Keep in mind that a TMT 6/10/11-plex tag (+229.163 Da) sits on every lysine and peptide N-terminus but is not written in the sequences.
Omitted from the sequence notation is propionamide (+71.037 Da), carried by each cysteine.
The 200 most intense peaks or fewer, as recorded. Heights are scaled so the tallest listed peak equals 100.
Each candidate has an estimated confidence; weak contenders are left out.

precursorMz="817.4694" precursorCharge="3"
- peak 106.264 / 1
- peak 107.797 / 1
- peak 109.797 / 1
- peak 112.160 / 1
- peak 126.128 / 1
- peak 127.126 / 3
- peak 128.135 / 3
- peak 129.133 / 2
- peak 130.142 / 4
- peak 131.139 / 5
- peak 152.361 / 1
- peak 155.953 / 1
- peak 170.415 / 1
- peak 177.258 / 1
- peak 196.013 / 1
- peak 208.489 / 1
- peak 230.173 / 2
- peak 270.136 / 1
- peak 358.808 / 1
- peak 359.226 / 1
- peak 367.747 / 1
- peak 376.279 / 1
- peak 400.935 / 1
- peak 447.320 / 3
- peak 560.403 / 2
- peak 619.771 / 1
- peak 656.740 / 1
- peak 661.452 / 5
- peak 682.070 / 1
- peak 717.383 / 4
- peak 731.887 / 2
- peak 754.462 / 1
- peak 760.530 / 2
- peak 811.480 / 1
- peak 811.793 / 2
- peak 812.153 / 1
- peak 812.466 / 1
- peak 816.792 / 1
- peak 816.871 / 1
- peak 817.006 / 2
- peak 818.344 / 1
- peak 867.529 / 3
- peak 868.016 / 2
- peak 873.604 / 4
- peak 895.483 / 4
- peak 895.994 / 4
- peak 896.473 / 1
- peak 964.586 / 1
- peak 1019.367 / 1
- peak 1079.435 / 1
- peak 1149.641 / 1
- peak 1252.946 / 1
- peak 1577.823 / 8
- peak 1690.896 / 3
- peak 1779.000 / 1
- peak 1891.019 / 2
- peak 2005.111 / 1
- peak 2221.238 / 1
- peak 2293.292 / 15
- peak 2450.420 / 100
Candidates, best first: {"SWVDKMQEDLVTLAK": 0.99}
Mods: only the fixed ones
Mass error: +0.2 ppm
Explained intensity: 76%
Stretches of unproven order: S1-D4, K5-E8
Peak identities:
mz,ion
376.279,y1
447.320,y2
560.403,y3
661.452,y4
760.530,y5
873.604,y6
867.529,y11^2
717.383,b4
731.887,b8^2
1577.823,b9
1690.896,b10
895.483,b11^2
1891.019,b12
811.480,parent-H2O^3
811.793,parent-NH3^3
2450.420,parent
230.173,tag ion
126.128,reporter
127.126,reporter
128.135,reporter
129.133,reporter
130.142,reporter
131.139,reporter

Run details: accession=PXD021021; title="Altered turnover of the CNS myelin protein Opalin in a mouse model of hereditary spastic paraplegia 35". Organism(s): Mus musculus. The proteins underwent trypsin digestion. The instrument was LTQ Orbitrap Velos. The peak lists were processed by MaxQuant, which moves fragments of known charge to their 1+ m/z.